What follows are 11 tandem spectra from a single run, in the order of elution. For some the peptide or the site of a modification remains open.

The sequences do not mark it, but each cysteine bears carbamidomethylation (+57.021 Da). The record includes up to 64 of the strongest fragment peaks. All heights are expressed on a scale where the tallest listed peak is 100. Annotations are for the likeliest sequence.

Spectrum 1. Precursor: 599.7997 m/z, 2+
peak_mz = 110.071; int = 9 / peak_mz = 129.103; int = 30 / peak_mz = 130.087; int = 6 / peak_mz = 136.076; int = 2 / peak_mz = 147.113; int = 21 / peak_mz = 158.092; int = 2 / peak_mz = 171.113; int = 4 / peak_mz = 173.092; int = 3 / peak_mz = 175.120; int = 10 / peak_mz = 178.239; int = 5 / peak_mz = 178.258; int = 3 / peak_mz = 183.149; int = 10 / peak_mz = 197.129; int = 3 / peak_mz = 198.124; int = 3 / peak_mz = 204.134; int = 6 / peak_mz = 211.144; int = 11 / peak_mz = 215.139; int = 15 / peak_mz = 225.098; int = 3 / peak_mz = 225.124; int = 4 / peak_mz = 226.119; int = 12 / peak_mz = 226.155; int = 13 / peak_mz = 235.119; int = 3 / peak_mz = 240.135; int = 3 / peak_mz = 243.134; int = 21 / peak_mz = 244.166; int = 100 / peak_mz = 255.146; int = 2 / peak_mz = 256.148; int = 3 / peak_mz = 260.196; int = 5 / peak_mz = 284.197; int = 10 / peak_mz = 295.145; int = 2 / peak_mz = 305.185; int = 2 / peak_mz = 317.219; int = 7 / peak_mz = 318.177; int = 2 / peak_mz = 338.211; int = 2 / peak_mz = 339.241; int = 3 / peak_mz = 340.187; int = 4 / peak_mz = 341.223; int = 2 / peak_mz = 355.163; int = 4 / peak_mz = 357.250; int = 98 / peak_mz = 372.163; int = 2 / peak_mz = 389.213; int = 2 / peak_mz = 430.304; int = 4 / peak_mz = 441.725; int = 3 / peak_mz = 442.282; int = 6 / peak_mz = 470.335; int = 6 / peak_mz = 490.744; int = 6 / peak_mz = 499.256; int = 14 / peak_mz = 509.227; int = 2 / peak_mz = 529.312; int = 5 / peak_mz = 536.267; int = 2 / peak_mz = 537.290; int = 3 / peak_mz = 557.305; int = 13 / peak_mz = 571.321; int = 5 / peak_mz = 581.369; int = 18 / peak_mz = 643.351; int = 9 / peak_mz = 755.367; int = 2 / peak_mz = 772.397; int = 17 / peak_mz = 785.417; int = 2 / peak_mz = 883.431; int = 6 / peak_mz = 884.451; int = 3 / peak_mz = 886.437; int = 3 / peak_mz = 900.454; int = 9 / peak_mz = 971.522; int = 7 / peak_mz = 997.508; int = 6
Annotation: y1-NH3 158.092 | a2 173.092 | y1 175.120 | y5-H2O++ 256.148 | y8-H2O++ 441.725 | y4 442.282 | y9-NH3++ 490.744 | y9++ 499.256 | y5 529.312 | y6 643.351 | y7-NH3 755.367 | y7 772.397 | y8-NH3 883.431 | y8 900.454 | y9 997.508
Candidate peptides:
* EAPQENSPGLR via the M+1 peak	0.99
Elemental formula: C49H80N16O19; Calculated mass: 1196.5786 Da; Taxon: Moorella thermoacetica; Stretches of unproven order: E1-A2, P8-L10

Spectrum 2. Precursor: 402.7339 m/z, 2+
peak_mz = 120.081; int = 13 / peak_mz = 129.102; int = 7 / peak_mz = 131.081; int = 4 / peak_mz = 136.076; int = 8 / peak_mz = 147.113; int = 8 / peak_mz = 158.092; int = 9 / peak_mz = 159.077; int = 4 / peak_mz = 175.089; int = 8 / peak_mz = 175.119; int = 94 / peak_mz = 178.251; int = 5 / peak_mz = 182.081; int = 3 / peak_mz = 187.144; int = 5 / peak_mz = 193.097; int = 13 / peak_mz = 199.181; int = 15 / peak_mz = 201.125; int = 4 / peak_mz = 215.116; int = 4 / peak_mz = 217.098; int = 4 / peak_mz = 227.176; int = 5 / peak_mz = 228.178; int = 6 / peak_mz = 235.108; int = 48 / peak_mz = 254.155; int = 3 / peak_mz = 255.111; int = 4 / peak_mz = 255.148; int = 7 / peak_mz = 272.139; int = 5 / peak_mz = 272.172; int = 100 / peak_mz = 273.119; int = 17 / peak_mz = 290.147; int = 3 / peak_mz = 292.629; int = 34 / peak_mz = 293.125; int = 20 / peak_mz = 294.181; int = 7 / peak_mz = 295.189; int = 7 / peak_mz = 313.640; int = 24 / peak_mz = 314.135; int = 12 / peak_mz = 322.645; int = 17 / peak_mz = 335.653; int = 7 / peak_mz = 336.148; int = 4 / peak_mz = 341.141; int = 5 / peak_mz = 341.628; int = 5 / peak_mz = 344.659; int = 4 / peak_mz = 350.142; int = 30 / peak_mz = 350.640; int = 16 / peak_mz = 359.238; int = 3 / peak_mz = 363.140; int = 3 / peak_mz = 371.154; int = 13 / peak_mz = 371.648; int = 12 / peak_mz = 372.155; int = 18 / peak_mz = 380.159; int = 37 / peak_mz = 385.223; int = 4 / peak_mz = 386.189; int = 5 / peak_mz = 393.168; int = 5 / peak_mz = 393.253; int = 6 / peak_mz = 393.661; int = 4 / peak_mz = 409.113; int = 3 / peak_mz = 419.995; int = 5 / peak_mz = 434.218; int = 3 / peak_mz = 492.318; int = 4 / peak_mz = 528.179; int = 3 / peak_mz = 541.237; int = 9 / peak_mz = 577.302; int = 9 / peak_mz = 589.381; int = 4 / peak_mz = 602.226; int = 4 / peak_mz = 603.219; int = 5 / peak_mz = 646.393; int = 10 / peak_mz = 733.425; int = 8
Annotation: imm. F 120.081 | y1-H2O 129.102 | a2 131.081 | y1 147.113 | b2 159.077 | y2 294.181 | y5++ 295.189 | y3 393.253 | y4 492.318 | y6 646.393 | y7 733.425
Candidate peptides:
* ASGPVVFK	0.90
Elemental formula: C38H61N9O10; Calculated mass: 803.4541 Da; Stretches of unproven order: none

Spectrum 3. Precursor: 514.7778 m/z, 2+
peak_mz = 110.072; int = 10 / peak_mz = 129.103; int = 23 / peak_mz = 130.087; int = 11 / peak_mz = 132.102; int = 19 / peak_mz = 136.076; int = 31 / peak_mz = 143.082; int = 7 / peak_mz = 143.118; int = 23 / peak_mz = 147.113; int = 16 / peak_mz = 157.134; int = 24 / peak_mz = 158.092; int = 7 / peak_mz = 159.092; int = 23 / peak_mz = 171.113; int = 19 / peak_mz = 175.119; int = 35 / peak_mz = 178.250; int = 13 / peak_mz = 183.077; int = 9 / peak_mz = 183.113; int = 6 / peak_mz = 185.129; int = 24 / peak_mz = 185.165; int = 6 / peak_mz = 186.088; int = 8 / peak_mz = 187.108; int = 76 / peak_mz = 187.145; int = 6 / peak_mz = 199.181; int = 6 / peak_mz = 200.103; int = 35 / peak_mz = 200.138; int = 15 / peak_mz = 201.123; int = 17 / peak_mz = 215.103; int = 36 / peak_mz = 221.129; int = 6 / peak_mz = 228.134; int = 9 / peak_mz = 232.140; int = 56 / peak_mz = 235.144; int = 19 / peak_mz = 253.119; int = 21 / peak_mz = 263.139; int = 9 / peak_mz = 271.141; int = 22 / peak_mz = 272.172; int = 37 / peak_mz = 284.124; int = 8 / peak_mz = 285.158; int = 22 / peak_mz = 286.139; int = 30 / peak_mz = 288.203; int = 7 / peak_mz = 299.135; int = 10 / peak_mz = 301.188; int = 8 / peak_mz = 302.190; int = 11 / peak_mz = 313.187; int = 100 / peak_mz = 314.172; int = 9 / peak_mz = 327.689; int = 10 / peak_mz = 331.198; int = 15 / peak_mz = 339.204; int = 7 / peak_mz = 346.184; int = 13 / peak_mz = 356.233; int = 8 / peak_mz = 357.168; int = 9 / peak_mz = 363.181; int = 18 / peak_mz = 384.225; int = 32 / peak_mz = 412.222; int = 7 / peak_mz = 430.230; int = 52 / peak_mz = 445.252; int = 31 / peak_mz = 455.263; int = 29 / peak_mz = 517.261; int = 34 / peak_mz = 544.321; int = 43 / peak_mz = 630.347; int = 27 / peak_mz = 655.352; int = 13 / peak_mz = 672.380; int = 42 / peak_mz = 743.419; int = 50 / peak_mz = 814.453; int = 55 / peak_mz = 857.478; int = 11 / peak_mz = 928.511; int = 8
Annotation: y1-NH3 158.092 | y1 175.119 | a2 187.108 | b2 215.103 | y2 232.140 | internal AAQ 271.141 | b3 286.139 | internal VVN 313.187 | y3 346.184 | y4 445.252 | y5 544.321 | y6-NH3 655.352 | y6 672.380 | y7 743.419 | y8 814.453
Candidate peptides:
* DVAAQVVNGR	0.99
Elemental formula: C42H73N15O15; Calculated mass: 1027.5411 Da; Taxon: Moorella thermoacetica; Stretches of unproven order: D1-V2

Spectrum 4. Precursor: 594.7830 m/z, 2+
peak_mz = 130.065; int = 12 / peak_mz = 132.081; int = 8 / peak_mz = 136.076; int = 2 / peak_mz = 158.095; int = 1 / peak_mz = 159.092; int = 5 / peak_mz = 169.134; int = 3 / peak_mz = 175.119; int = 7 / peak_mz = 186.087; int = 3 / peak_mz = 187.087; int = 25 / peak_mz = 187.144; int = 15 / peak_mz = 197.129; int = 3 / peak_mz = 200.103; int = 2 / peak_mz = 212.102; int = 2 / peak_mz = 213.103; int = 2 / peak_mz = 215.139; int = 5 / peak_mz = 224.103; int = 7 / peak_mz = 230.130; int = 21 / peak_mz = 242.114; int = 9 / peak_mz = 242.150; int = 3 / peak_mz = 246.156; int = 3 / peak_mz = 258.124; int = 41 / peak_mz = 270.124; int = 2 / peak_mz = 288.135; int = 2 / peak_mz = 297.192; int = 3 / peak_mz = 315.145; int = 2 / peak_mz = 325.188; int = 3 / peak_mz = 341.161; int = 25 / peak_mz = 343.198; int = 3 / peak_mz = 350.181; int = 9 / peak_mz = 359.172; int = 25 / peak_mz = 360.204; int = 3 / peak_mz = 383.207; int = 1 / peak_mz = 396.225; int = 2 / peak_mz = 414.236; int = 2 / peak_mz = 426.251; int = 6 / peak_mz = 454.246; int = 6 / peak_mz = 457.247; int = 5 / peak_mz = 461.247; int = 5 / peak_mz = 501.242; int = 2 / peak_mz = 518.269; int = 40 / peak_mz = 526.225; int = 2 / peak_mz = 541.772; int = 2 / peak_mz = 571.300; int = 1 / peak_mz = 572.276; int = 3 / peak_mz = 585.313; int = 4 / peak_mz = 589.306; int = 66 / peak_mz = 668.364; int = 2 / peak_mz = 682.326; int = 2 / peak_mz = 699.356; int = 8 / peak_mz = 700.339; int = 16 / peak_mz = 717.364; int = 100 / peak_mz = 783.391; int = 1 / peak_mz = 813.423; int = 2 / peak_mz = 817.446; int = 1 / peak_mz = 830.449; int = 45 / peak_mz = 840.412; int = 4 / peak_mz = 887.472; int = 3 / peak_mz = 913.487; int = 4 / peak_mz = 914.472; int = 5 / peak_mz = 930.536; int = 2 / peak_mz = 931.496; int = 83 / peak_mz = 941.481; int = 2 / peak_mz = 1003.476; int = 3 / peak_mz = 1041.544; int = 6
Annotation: imm. Y 136.076 | a2 158.095 | b2 186.087 | y6 668.364 | y7 783.391 | y8 840.412 | y9 1003.476
Candidate peptides:
* ANYGDYSASLK	0.40
* something unlisted	0.60

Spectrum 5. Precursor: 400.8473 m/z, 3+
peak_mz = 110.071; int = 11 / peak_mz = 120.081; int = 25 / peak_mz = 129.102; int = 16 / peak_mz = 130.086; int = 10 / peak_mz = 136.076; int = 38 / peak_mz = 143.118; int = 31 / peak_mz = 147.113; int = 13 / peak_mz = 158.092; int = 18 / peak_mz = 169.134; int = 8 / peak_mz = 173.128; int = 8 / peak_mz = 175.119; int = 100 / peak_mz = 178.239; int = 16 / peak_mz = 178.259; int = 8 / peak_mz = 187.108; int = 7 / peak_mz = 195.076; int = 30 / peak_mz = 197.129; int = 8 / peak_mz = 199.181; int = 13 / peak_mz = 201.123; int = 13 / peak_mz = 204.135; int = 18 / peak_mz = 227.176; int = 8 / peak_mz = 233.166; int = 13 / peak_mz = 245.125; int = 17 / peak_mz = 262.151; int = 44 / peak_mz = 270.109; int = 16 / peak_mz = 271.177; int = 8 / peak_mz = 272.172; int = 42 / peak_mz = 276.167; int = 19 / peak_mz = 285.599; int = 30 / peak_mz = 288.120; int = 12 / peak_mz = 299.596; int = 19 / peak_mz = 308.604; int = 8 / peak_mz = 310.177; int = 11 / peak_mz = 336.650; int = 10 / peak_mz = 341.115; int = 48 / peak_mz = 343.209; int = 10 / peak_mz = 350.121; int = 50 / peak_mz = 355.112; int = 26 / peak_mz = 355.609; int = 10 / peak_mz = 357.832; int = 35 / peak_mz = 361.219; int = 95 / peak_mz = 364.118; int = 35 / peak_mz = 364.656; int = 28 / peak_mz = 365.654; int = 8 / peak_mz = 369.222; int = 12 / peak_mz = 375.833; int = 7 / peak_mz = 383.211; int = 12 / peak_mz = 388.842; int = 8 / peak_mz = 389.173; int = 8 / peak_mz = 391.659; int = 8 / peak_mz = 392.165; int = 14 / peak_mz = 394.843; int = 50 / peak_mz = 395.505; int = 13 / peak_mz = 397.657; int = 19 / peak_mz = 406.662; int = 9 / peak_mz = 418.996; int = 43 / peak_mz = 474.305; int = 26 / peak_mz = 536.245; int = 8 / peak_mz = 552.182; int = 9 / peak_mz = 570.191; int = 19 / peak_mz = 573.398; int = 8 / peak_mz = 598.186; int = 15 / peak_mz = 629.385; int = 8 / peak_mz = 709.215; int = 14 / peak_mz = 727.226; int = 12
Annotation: y1-NH3 158.092 | y1 175.119 | y2-NH3 245.125 | y2 262.151 | y3-H2O 343.209 | y9+++ 357.832 | y3 361.219 | precursor-H2O+++ 394.843 | y4 474.305 | y9++ 536.245 | a5 570.191 | b5 598.186 | b6-H2O 709.215 | b6 727.226
Candidate peptides:
* EGEMIEIVSR and a calcium ion in place of two protons (+37.947 Da), position not fixed by the fragments	0.90

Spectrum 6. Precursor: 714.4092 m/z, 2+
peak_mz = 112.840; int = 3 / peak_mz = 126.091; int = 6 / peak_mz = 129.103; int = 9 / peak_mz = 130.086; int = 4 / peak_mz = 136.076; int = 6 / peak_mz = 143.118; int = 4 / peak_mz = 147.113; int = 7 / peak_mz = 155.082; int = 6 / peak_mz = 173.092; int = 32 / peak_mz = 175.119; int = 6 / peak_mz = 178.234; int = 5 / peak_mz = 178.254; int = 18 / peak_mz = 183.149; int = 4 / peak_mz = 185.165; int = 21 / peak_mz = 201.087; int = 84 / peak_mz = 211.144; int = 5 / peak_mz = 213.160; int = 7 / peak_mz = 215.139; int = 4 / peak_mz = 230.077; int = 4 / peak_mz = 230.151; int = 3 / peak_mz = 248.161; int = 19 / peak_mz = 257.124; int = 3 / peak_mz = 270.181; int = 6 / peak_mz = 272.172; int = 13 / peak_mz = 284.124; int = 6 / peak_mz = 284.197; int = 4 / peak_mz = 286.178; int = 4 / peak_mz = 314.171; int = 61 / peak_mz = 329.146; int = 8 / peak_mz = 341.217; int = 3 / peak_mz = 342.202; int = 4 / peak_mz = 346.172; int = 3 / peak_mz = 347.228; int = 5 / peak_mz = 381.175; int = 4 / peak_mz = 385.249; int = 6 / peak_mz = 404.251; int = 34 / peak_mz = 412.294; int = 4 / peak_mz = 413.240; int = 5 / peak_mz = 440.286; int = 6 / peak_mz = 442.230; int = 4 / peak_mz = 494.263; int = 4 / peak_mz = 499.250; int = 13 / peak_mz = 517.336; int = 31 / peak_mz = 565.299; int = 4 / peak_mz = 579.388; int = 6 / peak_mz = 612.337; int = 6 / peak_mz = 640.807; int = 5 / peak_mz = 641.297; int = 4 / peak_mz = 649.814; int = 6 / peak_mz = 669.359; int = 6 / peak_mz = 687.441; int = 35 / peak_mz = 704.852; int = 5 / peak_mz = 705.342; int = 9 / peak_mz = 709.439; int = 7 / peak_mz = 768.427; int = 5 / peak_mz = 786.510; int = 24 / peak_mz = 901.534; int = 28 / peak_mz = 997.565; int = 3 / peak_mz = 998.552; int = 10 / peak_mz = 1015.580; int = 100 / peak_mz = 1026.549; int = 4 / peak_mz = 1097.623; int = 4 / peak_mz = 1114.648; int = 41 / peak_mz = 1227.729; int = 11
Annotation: imm. K(ac)-NH3 126.091 | y1-H2O 129.103 | y1-NH3 130.086 | imm. K(ac) 143.118 | y1 147.113 | a2 173.092 | internal LV-CO 185.165 | b2 201.087 | internal LV 213.160 | internal ND 230.077 | y2-H2O 230.151 | y2 248.161 | internal VK[+42.0106] 270.181 | internal K[+42.0106]L 284.197 | a3 286.178 | b3 314.171 | internal VND 329.146 | internal K[+42.0106]LG 341.217 | internal ELV 342.202 | y3 347.228 | y7-NH3++ 385.249 | y4 404.251 | b4 413.240 | internal VK[+42.0106]LG 440.286 | internal LVND 442.230 | internal NDVK[+42.0106] 499.250 | y5 517.336 | y6 687.441 | y7 786.510 | y8 901.534 | y9-H2O 997.565 | y9-NH3 998.552 | y9 1015.580 | y10-NH3 1097.623 | y10 1114.648 | y11 1227.729
Candidate peptides:
* AELVNDVK[+42.0106]LGVTK	0.90
Elemental formula: C63H110N16O21; Calculated mass: 1426.8031 Da; Stretches of unproven order: A1-E2

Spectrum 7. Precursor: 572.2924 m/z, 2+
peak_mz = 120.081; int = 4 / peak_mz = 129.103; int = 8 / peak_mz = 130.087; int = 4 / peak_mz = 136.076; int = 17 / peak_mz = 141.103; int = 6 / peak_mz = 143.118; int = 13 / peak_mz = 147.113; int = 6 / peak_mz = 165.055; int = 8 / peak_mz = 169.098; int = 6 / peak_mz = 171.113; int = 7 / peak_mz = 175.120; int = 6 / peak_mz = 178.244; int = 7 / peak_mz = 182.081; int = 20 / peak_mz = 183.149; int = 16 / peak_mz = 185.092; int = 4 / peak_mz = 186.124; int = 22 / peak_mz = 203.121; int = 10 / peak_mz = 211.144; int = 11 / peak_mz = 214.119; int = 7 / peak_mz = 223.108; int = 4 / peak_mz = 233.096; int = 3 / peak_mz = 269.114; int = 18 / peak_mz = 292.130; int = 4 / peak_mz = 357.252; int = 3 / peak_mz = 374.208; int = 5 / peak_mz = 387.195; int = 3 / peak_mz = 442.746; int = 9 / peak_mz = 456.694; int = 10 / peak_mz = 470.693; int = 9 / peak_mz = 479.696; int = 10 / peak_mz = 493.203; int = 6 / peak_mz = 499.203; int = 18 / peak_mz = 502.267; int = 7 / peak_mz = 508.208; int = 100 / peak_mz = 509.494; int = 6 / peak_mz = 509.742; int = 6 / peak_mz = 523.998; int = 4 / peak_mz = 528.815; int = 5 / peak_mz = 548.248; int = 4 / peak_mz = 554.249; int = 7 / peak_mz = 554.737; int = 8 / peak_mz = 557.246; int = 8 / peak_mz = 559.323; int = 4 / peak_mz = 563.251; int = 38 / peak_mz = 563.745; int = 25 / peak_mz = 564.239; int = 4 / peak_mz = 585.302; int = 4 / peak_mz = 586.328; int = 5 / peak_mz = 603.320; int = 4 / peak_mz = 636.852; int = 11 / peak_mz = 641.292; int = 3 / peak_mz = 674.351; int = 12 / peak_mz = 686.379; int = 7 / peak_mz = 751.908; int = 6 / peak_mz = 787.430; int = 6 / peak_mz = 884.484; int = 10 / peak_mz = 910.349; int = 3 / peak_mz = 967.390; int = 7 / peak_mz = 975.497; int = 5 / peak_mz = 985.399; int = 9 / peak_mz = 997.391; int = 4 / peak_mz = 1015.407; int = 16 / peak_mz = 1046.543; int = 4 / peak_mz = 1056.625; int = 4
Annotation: nothing assigned
Candidate peptides: unassigned

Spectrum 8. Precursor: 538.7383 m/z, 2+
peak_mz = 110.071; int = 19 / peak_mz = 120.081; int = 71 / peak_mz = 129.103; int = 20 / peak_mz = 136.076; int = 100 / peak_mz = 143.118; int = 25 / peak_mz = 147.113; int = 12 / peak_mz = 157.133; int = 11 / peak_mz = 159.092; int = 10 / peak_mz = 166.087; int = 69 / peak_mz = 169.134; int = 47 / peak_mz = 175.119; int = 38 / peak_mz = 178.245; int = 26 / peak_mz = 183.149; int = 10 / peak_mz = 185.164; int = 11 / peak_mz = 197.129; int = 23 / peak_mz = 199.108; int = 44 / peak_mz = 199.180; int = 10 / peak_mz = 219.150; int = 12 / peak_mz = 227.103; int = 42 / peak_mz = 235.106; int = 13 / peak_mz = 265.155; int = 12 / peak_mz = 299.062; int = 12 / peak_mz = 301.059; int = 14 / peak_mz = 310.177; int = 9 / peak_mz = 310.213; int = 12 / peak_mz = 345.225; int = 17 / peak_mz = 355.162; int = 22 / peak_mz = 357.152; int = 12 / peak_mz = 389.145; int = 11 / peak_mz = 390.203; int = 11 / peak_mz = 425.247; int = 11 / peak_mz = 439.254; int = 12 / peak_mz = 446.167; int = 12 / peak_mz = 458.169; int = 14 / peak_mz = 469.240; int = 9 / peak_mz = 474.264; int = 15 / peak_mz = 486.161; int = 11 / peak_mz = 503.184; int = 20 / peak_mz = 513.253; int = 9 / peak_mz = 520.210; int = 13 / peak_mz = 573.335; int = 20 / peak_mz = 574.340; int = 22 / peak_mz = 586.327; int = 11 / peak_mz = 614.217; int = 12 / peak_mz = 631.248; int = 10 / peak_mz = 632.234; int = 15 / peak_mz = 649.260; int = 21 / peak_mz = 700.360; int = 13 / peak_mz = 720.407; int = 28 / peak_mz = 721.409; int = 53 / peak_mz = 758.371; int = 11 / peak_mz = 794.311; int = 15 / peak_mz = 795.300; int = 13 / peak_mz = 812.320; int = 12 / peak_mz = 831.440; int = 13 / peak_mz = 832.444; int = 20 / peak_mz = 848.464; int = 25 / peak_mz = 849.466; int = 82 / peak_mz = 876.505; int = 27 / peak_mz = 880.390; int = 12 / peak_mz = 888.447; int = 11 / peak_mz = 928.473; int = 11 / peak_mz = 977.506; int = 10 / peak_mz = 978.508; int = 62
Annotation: imm. F 120.081 | imm. Y 136.076 | y1 166.087 | y2 265.155 | internal NGGQ 357.152 | b3-H2O 389.145 | b4-H2O 446.167 | b5-H2O 503.184 | b6-H2O 631.248 | b6-NH3 632.234 | b6 649.260 | b7-H2O 794.311 | b7-NH3 795.300 | b7 812.320
Candidate peptides:
* EYNGGQYVF	0.70
* something unlisted	0.30

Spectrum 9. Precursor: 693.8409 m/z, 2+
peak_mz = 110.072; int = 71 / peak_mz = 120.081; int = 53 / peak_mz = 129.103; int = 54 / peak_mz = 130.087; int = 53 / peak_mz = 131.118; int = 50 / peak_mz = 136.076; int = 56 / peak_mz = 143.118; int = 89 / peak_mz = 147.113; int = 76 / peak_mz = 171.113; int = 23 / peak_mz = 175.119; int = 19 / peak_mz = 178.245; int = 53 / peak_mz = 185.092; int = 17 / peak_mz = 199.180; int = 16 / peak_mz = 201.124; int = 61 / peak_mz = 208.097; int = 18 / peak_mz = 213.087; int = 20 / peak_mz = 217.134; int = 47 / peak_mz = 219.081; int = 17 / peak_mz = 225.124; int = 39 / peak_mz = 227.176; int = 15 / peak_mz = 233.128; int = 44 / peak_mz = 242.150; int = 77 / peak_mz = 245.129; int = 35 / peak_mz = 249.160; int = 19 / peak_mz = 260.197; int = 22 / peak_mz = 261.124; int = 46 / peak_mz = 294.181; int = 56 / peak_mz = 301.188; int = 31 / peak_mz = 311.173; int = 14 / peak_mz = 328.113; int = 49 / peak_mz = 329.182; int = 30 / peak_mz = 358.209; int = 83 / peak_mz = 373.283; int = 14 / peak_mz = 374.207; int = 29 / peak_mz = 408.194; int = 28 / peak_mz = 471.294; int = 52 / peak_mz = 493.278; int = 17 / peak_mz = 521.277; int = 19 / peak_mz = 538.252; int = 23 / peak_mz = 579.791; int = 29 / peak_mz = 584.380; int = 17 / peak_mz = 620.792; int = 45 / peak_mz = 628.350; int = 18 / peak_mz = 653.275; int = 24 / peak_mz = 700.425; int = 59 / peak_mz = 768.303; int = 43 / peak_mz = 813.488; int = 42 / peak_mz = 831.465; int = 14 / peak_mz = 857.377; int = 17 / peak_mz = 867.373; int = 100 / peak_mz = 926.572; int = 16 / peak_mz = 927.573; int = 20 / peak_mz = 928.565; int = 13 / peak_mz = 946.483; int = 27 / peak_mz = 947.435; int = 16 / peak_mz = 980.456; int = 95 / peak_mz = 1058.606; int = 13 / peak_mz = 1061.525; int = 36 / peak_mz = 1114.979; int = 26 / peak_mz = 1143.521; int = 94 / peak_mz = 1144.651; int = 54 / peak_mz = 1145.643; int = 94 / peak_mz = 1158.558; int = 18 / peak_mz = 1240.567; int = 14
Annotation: y1-H2O 129.103 | y1-NH3 130.087 | y1 147.113 | a2 201.124 | y2 260.197 | y10++ 579.791 | y6 700.425 | y7 831.465 | y9 1061.525
Candidate peptides:
* DLPDDMPELTIK	0.90
Elemental formula: C60H99N13O22S; Calculated mass: 1385.6748 Da; Stretches of unproven order: D1-L2, P7-T10

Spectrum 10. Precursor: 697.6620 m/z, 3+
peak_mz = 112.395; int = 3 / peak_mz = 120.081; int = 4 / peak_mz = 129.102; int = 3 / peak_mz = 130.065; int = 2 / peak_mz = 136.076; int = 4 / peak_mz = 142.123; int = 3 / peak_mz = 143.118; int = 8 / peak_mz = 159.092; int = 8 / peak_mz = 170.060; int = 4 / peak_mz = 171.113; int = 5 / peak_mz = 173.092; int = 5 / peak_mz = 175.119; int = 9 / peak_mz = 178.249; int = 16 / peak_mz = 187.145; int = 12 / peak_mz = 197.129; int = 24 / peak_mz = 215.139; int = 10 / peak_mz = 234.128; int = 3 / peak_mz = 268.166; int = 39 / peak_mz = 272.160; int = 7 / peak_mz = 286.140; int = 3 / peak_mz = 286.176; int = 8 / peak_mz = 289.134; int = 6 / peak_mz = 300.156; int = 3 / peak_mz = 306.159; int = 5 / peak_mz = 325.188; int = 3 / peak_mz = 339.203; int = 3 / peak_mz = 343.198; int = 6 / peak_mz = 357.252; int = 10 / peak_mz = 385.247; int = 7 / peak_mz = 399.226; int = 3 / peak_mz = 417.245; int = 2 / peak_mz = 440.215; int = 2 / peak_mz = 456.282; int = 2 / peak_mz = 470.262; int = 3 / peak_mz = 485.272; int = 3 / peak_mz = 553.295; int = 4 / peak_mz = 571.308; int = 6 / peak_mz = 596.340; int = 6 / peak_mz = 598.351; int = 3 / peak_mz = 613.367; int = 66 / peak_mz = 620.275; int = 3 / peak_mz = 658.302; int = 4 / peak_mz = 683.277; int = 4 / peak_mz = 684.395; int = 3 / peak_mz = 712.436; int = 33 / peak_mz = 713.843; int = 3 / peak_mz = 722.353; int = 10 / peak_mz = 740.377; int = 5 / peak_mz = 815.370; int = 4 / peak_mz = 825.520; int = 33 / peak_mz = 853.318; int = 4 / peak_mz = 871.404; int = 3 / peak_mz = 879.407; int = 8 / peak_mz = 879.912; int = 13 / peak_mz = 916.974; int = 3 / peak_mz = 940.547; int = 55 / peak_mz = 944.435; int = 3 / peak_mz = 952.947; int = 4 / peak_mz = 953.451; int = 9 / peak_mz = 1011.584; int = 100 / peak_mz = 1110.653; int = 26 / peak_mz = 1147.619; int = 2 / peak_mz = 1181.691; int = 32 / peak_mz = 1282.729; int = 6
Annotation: imm. F 120.081 | y1-H2O 129.102 | imm. W 159.092 | a2 306.159 | y13-NH3++ 713.843 | y13++ 722.353 | y16++ 879.407 | y16++ iso1 879.912 | y17-NH3++ 944.435 | y17++ 952.947
Candidate peptides:
* WFGQEPPAFLPGEPPQQK and a calcium ion in place of two protons (+37.947 Da), position not fixed by the fragments	0.30
* something unlisted	0.70

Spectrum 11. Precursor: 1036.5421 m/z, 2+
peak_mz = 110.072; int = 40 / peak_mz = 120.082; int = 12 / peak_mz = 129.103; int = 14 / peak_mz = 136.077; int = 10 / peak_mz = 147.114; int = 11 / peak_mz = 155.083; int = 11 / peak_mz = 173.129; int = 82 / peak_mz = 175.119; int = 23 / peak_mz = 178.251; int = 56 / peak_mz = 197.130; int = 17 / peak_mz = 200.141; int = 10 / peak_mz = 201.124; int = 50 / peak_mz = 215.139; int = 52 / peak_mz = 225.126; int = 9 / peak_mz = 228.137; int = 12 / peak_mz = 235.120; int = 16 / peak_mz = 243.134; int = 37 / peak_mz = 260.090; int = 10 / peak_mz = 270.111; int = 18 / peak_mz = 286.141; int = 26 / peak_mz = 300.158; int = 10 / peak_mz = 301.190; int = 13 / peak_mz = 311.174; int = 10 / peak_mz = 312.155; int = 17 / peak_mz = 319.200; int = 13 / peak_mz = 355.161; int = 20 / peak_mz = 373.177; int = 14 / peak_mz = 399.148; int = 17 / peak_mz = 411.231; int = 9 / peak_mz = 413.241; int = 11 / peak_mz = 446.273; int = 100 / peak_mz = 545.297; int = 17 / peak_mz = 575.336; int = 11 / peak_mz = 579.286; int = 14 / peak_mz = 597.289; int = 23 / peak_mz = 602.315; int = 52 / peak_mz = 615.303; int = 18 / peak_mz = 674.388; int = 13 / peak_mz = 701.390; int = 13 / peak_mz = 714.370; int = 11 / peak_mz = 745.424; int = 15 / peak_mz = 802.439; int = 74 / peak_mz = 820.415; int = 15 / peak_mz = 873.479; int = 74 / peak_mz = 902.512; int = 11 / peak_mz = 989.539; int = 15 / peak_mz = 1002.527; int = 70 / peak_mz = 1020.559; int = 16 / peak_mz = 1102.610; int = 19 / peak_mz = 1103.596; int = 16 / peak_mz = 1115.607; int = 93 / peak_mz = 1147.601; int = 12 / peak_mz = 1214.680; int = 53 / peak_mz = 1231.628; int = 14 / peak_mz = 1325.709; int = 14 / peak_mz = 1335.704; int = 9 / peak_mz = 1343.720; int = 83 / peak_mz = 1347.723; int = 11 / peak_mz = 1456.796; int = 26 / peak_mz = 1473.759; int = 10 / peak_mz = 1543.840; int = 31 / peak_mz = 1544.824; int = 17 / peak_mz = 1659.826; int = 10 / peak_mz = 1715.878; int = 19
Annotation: internal SI-CO 173.129 | y1 175.119 | internal SI 201.124 | a2 215.139 | b2-H2O 225.126 | b2 243.134 | internal GDS 260.090 | internal LGD 286.141 | internal ALD 300.158 | b4 413.241 | y4 446.273 | b6-H2O 597.289 | b6 615.303 | y6 674.388 | y7 745.424 | y8 802.439 | y9 873.479 | y10 1002.527 | y11 1115.607 | y12 1214.680 | y13-H2O 1325.709 | y13 1343.720 | y14 1456.796 | y15 1543.840 | y17 1715.878
Candidate peptides:
* EILGDSIEVLEAGALDGLTR via the M+1 peak	0.90
Elemental formula: C89H151N23O33; Calculated mass: 2070.0845 Da; Stretches of unproven order: E1-I2, L15-D16, G17-T19

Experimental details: Taxon: Moorella thermoacetica ATCC 39073. The sample: strain: ATCC 39073. Proteolysis was carried out with trypsin. How were the spectra acquired? On Orbitrap Fusion Lumos, using HCD.